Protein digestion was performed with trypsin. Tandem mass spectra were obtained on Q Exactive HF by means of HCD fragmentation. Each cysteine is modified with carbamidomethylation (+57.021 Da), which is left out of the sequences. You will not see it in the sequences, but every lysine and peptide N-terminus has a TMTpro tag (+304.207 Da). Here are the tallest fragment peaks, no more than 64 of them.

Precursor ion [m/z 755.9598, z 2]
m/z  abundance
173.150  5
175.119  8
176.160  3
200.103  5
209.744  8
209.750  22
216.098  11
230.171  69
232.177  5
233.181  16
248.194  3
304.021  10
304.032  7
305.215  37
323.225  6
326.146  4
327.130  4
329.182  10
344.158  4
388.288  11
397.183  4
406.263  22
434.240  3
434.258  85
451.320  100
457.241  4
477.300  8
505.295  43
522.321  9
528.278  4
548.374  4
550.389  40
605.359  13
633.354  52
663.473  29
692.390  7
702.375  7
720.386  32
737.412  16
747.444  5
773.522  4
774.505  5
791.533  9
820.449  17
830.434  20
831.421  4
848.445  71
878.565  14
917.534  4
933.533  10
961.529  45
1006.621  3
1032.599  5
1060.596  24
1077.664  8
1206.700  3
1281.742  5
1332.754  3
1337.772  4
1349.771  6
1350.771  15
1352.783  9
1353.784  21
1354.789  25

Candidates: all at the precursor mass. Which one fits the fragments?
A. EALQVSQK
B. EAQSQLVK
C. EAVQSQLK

EAQSQLVK, candidate B.

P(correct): 99%
Identified fragments: 451.320 [y1], 434.258 [b1], 848.445 [b5], 633.354 [b3], 961.529 [b6], 505.295 [b2], 550.389 [y2], 305.215 [intact tag], 720.386 [b4], 663.473 [y3], 1060.596 [b7], 406.263 [a1], 830.434 [b5-18], 820.449 [a5], 878.565 [y5], 605.359 [a3], 216.098 [internal QS], 933.533 [a6], 329.182 [internal SQL], 791.533 [y4], 477.300 [a2], 1077.664 [y7], 702.375 [b4-18], 692.390 [a4], 200.103 [internal AQ], 747.444 [parent-17^2], 1032.599 [a7], 774.505 [y4-17], 773.522 [y4-18], 326.146 [internal QSQ-18], 457.241 [internal QSQL], 344.158 [internal QSQ], 831.421 [b5-17], 1006.621 [y6]